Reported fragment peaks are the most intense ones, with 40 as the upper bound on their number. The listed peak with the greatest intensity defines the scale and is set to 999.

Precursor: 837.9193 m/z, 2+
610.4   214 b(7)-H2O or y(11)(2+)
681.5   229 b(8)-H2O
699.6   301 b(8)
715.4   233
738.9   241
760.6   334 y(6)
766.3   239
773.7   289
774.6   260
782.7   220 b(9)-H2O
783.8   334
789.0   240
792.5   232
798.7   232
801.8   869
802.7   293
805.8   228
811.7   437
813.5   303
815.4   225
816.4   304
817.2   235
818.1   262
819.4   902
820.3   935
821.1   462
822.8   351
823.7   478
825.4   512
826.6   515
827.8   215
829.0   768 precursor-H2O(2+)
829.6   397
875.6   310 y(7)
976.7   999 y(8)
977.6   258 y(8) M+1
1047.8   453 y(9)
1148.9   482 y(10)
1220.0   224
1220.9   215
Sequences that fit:
1. VVADAATATDSQQELR [probable]
Calculated monoisotopic mass: 1673.8220 Da; Cleavages seen: 5 of 15; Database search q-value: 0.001; Protein's organism: Selaginella moellendorffii; Measured neutral mass: 1673.824 Da; Peptide ends: one end was not made by the enzyme; Order not shown by the fragments: V1-A6, S11-R16

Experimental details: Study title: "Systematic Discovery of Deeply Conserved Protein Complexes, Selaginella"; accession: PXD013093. Derived from Selaginella moellendorffii. Sample details: run type: fraction series; material: green tissue; extract: native protein extract, size exclusion chromatography; fraction: SEC fraction 23. Proteins were cut into peptides with trypsin. Note that the instrument was Orbitrap Fusion Lumos. Fragment tolerance: 0.5 m/z.